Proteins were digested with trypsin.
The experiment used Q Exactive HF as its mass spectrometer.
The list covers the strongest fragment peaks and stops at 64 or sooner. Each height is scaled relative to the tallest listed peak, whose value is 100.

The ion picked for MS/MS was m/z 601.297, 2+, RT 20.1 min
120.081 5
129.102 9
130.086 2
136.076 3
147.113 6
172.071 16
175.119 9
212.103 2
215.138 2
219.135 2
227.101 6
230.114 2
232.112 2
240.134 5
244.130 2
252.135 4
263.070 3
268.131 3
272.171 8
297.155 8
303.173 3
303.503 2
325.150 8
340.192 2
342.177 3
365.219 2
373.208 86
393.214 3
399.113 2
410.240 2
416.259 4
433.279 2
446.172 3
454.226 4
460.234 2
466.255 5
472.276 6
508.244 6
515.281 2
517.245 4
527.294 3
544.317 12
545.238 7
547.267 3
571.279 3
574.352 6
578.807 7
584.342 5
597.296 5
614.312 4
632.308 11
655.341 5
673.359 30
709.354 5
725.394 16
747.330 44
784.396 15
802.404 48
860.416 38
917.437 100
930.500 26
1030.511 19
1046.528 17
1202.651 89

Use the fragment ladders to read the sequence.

Charge 2+ and m/z 601.297 put the neutral mass of the precursor at 1200.579 Da.

Here is the y series, read from the C-terminus and starting from water plus a proton (19.018):
y1 147.113: +128.095 = K
y3 373.208: +226.095 = a gap that may be E + P (this step gives no order)
y4 472.276: +99.068 = V
y5 632.308: +160.032 = C(+57.02)
y6 747.330: +115.022 = D
y7 860.416: +113.086 = L/I
y8 917.437: +57.021 = G
What is left from the last y ion to MH+: 284.15 = a gap that may be Q + R (this step gives no order)

b ladder as read from the N-terminus, with a proton (1.007) as the base:
b2 172.071: +171.064 = a gap that may be G + N (this step gives no order)
b4 342.177: +170.106 = a gap that may be A + V, or G + L/I (this step gives no order)

Across the two ladders, b 172.071 to the complement of y 917.437: 113.09 = L/I

Result: [171.064 Da]LGLDC[+57.0215]V[226.095 Da]K, incomplete where a mass is shown. Read L as L or I.

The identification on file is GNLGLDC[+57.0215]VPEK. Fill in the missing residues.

171.064: GN, 171.064 by calculation
226.095: PE, 226.095 by calculation
Its calculated mass is 1200.581 Da, and the precursor gives 1200.579.

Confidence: secure
Matched peaks: 147.113 -> y1, 373.208 -> y3, 472.276 -> y4, 632.308 -> y5, 747.330 -> y6, 860.416 -> y7, 917.437 -> y8, 172.071 -> b2, 342.177 -> b4, 129.102 -> y1-H2O, 130.086 -> y1-NH3, 268.131 -> b3-NH3, 325.150 -> b4-NH3, 227.101 -> internal PE, 446.172 -> internal GLDC[+57.0215]